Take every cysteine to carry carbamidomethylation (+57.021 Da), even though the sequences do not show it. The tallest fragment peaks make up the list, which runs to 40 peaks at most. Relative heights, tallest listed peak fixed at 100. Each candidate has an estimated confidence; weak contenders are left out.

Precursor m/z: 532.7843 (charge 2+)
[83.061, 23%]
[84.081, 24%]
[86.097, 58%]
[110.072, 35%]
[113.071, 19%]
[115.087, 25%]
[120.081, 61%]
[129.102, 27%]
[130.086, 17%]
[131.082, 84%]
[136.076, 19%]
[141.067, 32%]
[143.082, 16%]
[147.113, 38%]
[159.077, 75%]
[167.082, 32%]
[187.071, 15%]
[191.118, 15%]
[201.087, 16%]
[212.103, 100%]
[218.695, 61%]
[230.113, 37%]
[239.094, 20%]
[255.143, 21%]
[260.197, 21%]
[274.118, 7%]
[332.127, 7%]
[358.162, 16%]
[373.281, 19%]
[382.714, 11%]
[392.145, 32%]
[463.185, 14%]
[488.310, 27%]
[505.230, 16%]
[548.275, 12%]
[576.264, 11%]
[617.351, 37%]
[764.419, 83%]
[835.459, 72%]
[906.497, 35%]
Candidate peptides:
#1 ASAAFEDLLK (very strong, 99%)
Molecular formula: C48H77N11O16
Intensity explained: 76%
Cleavages seen: 8 of 9
Source protein: Fasciclin-1 (Fas1, P10674)
Location: 247-256
Taxon: Drosophila melanogaster
Measured neutral mass: 1063.554 Da
Peak assignments: [(147.113, "y1"), (260.197, "y2"), (373.281, "y3"), (488.310, "y4"), (617.351, "y5"), (764.419, "y6"), (382.714, "y6^2"), (835.459, "y7"), (906.497, "y8"), (159.077, "b2"), (230.113, "b3"), (129.102, "y1-H2O"), (130.086, "y1-NH3"), (141.067, "b2-H2O"), (212.103, "b3-H2O"), (131.082, "a2"), (115.087, "AA-CO internal"), (143.082, "AA internal"), (358.162, "EDL internal"), (392.145, "FED internal"), (463.185, "AFED internal"), (505.230, "FEDL internal"), (84.081, "Imm-K-NH3"), (86.097, "Imm-L/I"), (120.081, "Imm-F")]

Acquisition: The sample analysed here came from Drosophila melanogaster. The digestion used trypsin. Data were collected with HCD fragmentation on Q Exactive HF.